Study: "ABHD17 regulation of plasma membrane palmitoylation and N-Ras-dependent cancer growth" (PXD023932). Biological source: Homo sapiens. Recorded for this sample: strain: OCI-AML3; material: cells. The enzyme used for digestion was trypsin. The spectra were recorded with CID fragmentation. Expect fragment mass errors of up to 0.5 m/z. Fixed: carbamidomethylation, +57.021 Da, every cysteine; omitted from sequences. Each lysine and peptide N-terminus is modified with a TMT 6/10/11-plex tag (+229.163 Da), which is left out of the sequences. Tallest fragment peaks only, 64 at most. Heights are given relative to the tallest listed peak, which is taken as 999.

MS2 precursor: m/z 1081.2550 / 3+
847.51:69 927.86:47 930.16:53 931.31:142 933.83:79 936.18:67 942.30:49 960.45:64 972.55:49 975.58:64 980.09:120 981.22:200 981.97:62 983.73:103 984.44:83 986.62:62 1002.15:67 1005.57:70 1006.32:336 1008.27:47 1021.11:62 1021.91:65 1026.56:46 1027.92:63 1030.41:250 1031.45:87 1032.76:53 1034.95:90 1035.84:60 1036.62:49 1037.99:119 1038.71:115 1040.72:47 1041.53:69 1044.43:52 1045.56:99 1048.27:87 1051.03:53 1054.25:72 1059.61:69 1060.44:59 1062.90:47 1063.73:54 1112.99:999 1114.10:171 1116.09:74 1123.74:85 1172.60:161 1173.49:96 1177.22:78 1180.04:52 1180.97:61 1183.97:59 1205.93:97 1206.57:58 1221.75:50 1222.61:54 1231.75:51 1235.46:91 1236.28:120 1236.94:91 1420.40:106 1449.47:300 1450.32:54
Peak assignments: [(1449.47, "y23++"), (847.51, "b6"), (960.45, "b7 +L"), (1059.61, "b8 +V"), (1222.61, "b9 +Y"), (1420.40, "b21++"), (981.22, "b16-H2O++")]
Putative IDs:
- N[Deamidated]GQGFILVYSLVNQQSFQDIKPMR - low, 45%
- something unlisted - low, 55%